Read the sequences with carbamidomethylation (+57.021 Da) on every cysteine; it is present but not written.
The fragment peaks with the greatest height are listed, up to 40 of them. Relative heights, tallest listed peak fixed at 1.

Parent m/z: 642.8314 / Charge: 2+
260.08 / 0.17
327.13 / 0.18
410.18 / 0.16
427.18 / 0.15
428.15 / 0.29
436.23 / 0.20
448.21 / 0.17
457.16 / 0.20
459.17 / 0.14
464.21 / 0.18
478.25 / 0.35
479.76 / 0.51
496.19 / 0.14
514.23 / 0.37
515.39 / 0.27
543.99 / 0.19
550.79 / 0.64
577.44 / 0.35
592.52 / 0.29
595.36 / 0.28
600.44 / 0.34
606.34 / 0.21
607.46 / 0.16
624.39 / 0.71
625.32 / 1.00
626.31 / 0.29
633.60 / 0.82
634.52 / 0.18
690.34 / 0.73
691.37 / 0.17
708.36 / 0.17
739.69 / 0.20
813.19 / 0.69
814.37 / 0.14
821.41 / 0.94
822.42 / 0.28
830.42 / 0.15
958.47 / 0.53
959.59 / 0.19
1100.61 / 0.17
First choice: AIAAHMIECIR (very strong)
PTMs: only the fixed ones
Molecular formula: C54H93N17O15S2
Calculated mass: 1283.6478 Da
Error: +0.3 ppm
Explained intensity: 46%
Source protein: 3-hydroxybutyryl-CoA dehydrogenase (HNR31_003269, A0A7V9Z9P4)
Taxon: Thermaerobacillus caldiproteolyticus
Fragment annotation: 821.41 (y6), 633.60 (p-H2O 2+), 690.34 (y5), 550.79 (y9 2+), 958.47 (y7), 479.76 (y7 2+), 822.42 (y6 iso1), 595.36 (b6), 436.23 (a5), 959.59 (y7 iso1), 464.21 (b5), 327.13 (b4), 708.36 (b7), 691.37 (y5 iso1), 448.21 (y3), 1100.61 (y9)

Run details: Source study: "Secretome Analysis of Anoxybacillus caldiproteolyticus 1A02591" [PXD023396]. The sample under study is from Thermaerobacillus caldiproteolyticus. Sample conditions: strain: 1A02591; material: culture supernatant (secretome); medium: casein medium (0.3% casein, 0.2% yeast extract, artificial seawater, pH 7.5); time: 12 h growth at 55°C; extract: TCA/acetone precipitated proteins, trypsin digest; genome: JAEILW000000000. enzyme=trypsin. Precursors were fragmented using CID; instrument: LTQ Orbitrap Elite. Fragment m/z values are accurate only to about 0.5.